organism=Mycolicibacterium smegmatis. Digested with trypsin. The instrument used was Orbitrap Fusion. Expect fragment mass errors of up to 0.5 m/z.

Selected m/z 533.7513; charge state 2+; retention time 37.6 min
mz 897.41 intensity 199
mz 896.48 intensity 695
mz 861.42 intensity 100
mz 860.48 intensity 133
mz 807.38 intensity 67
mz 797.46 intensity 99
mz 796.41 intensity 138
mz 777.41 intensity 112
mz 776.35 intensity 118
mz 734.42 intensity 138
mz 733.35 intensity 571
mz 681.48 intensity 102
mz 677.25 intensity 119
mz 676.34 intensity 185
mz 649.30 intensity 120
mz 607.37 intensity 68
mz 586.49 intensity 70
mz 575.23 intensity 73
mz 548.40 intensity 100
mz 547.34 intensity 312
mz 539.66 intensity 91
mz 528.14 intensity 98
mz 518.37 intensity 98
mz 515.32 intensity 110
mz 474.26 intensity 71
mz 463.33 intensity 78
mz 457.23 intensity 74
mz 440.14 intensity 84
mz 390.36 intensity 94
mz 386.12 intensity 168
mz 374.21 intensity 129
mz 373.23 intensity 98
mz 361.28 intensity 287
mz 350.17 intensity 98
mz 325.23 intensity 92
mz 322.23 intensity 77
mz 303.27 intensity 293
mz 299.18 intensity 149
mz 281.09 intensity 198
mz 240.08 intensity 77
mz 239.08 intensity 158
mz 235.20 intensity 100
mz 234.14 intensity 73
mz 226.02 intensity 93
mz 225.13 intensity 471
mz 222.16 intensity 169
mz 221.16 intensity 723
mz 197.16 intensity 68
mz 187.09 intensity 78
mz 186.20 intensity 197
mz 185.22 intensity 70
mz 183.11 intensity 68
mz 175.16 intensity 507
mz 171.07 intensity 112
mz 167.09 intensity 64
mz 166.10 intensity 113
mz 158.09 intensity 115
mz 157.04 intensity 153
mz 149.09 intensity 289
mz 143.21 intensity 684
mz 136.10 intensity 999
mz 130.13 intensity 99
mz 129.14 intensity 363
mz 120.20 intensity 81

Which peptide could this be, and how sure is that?
AVYGEGEWR
Estimated confidence: 99%

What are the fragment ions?
imm Y 136.10, a2 143.21, b2 171.07, y1 175.16, y2 361.28, b4-H2O 373.23, y4 547.34, y4 isotope 548.40, y5 676.34, y6 733.35, y6 isotope 734.42, y7 896.48, y7 isotope 897.41

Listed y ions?
y1, y2, y4, y5, y6 and y7.

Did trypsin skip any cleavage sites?
None were missed.

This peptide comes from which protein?
NAD dependent epimerase/dehydratase family protein (MSMEG_0386, A0QPG1), residues 148 to 156 (shared; other genes: 1).